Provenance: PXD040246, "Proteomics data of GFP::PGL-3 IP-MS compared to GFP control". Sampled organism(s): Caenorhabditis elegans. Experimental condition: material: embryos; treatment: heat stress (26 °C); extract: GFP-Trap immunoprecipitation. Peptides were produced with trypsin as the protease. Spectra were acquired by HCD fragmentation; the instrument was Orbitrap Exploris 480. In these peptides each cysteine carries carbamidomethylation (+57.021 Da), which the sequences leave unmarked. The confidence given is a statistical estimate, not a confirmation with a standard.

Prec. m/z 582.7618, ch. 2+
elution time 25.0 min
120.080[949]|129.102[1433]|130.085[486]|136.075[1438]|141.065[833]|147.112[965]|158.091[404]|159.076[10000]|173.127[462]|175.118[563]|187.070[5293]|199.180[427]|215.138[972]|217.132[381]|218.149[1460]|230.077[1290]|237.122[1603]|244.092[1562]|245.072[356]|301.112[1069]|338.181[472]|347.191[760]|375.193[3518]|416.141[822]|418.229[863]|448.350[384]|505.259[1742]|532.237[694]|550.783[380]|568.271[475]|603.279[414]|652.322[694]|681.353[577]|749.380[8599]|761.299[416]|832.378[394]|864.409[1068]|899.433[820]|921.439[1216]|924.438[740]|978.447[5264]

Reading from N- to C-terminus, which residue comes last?
K, that is, lysine.

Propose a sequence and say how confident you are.
DAGGDPFSAEAK, secure, 99%

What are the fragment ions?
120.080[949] [imm. F]|129.102[1433] [y1-H2O]|130.085[486] [y1-NH3]|136.075[1438] [n/a]|141.065[833] [n/a]|147.112[965] [y1]|158.091[404] [n/a]|159.076[10000] [a2]|173.127[462] [n/a]|175.118[563] [n/a]|187.070[5293] [b2]|199.180[427] [n/a]|215.138[972] [n/a]|217.132[381] [n/a]|218.149[1460] [y2]|230.077[1290] [internal-GGD]|237.122[1603] [n/a]|244.092[1562] [b3]|245.072[356] [n/a]|301.112[1069] [b4]|338.181[472] [n/a]|347.191[760] [y3]|375.193[3518] [y7++]|416.141[822] [b5]|418.229[863] [y4]|448.350[384] [n/a]|505.259[1742] [y5]|532.237[694] [internal-PFSAE]|550.783[380] [n/a]|568.271[475] [n/a]|603.279[414] [internal-PFSAEA]|652.322[694] [y6]|681.353[577] [n/a]|749.380[8599] [y7]|761.299[416] [n/a]|832.378[394] [n/a]|864.409[1068] [y8]|899.433[820] [n/a]|921.439[1216] [n/a]|924.438[740] [n/a]|978.447[5264] [y10]

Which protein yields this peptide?
Single-stranded DNA-binding protein homolog sam-10 (sam-10, B7FAS6), residues 89 to 100.